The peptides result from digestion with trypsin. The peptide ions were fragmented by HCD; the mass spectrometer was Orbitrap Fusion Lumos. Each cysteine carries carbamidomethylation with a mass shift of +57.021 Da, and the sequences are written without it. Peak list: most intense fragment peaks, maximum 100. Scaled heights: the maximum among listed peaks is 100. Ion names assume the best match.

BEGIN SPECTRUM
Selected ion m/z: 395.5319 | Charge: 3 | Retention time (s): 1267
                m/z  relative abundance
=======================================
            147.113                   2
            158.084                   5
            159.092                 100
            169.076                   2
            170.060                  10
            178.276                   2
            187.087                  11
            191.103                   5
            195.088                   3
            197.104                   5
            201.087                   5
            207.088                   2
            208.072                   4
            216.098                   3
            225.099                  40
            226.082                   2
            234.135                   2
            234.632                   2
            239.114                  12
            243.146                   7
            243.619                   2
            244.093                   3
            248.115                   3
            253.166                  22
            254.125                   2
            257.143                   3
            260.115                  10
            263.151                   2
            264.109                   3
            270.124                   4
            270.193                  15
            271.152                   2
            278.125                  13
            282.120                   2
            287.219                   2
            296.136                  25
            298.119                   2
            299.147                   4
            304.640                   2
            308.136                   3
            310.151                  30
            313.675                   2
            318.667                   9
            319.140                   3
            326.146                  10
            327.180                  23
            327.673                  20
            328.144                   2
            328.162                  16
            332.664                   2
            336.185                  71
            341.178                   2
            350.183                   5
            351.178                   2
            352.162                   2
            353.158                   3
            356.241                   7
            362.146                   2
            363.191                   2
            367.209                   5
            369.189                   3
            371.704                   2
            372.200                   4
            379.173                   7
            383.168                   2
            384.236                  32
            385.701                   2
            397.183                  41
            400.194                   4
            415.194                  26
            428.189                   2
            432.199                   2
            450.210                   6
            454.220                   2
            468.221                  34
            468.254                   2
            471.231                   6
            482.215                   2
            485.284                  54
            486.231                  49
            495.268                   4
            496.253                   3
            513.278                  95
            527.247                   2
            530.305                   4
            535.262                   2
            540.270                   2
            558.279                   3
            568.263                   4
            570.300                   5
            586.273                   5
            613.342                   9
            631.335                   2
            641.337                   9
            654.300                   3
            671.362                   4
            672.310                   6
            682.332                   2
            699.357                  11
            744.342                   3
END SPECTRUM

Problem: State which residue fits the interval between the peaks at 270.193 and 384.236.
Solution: That is a gap of 114.043, so it matches asparagine (N) (residue mass 114.043).

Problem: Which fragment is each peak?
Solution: 191.103 [y2], 328.162 [y3], 415.194 [y4], 486.231 [y5], 243.619 [y5(2+)], 672.310 [y6], 270.193 [b2], 384.236 [b3], 513.278 [b4], 257.143 [b4(2+)], 699.357 [b5], 350.183 [b5(2+)], 385.701 [b6(2+)], 310.151 [y3-H2O], 397.183 [y4-H2O], 468.221 [y5-H2O], 654.300 [y6-H2O], 527.247 [y9-H2O(2+)], 253.166 [b2-NH3], 367.209 [b3-NH3], 495.268 [b4-H2O], 496.253 [b4-NH3], 682.332 [b5-NH3], 341.178 [b5-H2O(2+)], 356.241 [a3], 485.284 [a4], 671.362 [a5], 197.104 [int SH-CO], 207.088 [int SH-H2O], 216.098 [int NE-CO], 225.099 [int SH], 226.082 [int NE-H2O], 239.114 [int HT], 244.093 [int NE], 271.152 [int RN], 278.125 [int ASH-H2O], 296.136 [int ASH], 308.136 [int SHT-H2O], 326.146 [int SHT], 400.194 [int RNE], 482.215 [int WASH], 586.273 [int RNEW], 159.092 [imm. W]

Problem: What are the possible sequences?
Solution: LRNEWASHTA
Certainty: 0.99

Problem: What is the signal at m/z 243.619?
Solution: The peak at m/z 243.619 is assigned to y5(2+), which represents the last 5 residues (ASHTA), charge 2+.

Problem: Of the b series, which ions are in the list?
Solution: b2, b3, b4, b5 and b6.

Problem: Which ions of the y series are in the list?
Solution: y2, y3, y4, y5 and y6.